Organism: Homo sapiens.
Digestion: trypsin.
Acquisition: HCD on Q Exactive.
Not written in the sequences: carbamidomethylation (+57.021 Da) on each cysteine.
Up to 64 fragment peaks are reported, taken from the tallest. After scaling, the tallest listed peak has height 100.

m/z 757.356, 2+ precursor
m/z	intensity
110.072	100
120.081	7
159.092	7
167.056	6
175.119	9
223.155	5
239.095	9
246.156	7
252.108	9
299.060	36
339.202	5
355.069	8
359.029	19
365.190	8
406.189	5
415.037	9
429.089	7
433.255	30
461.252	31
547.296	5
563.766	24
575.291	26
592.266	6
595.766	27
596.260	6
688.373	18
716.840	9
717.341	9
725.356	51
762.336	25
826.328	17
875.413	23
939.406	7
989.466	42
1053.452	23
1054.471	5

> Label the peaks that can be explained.
y1 +R = 175.119, y2 +A = 246.156, y3 +C = 406.189, y4 +W = 592.266, y6 +SM[Oxidation] = 826.328, y7 +L = 939.406, y8 +N = 1053.452, y9²⁺ +H = 595.766, b4 = 461.252, b5 +N = 575.291, b6 +L = 688.373, y6-CH4SO = 762.336, y7-CH4SO = 875.413, y8-CH4SO = 989.466, y9-CH4SO²⁺ = 563.766, a4 = 433.255, a5 = 547.296, prec-CH4SO²⁺ = 725.356, internal HN = 252.108, internal LHN = 365.190, immonium H = 110.072, immonium W = 159.092

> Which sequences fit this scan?
1. [Gln->pyro-Glu]-QVLHNLSM[Oxidation]WCAR (confidence 99%)

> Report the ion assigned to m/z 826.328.
The annotation at m/z 826.328 is y6, which stands for the last 6 residues (SMWCAR), charge 1+.

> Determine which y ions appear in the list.
y1, y2, y3, y4, y6, y7, y8 and y9.

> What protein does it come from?
Replication factor C subunit 1 (RFC1, P35251), residues 813 to 824.